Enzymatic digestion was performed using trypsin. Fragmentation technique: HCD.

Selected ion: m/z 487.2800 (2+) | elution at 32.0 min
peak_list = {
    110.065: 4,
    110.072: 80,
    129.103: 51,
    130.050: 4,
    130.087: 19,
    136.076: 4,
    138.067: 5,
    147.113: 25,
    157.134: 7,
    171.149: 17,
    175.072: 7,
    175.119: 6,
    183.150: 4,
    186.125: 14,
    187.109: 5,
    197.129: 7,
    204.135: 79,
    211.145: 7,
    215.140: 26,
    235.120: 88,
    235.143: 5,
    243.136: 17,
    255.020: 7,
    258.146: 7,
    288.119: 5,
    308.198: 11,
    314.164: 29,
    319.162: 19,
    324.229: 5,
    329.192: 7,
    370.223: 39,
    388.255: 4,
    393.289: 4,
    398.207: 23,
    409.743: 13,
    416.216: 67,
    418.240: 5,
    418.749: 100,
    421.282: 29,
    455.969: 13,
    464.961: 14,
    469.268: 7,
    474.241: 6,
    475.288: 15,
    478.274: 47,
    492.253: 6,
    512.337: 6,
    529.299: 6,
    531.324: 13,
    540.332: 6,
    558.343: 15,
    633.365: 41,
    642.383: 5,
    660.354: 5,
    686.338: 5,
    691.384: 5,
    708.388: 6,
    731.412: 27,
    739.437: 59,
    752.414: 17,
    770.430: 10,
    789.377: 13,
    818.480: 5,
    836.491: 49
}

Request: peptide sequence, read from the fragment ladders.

Converting the precursor at m/z 487.2800 (2+) to neutral mass gives 972.545 Da.

Reading from the C-terminal end, the y series starts at water plus a proton (19.018):
y1 147.113: +128.095 = K
y2 204.135: +57.022 = G
y3 319.162: +115.027 = perhaps D
y4 416.216: +97.054 = P
y5 529.299: +113.083 = L/I
y6 642.383: +113.084 = L/I
y7 739.437: +97.054 = P
y8 836.491: +97.054 = P
How far from the last y ion to MH+? 137.06 = H

Beginning at a proton (1.007), read the b ions from the N-terminus:
b2 235.120: +234.113 = perhaps A + Y, or F + S, or H + P (order unknown)
b 558.343: +323.223 = a gap (residues unknown)
b 770.430: +212.087 = perhaps D + P (order unknown)
Gap between the last b ion and the whole peptide (MH+, less water): 185.11 = perhaps G + K (order unknown)

What the steps support is HPPLLP[115.027 Da]GK; they leave the rest open. I and L are not distinguished.

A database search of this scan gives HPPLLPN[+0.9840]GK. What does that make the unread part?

115.027 = N[+0.9840] (calculated 115.027)
The peptide's calculated mass is 972.539 Da.

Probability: 99%
Ions assigned:
* 110.07 = Imm-H
* 129.10 = y1-H2O
* 130.09 = y1-NH3
* 147.11 = y1
* 183.15 = internal-PL-CO
* 186.13 = y2-H2O
* 187.11 = y2-NH3
* 204.14 = y2
* 211.15 = internal-PL
* 235.12 = b2
* 308.20 = internal-PPL
* 314.16 = b3-H2O
* 319.16 = y3
* 324.23 = internal-PLL
* 370.22 = y7^2
* 398.21 = y4-H2O
* 416.22 = y4
* 418.75 = y8^2
* 421.28 = internal-PPLL
* 478.27 = precursor-H2O^2
* 529.30 = y5
* 540.33 = b5-H2O
* 558.34 = b5
* 633.37 = internal-PPLLPN[+0.9840]
* 642.38 = y6
* 739.44 = y7
* 752.41 = b7-H2O
* 770.43 = b7
* 836.49 = y8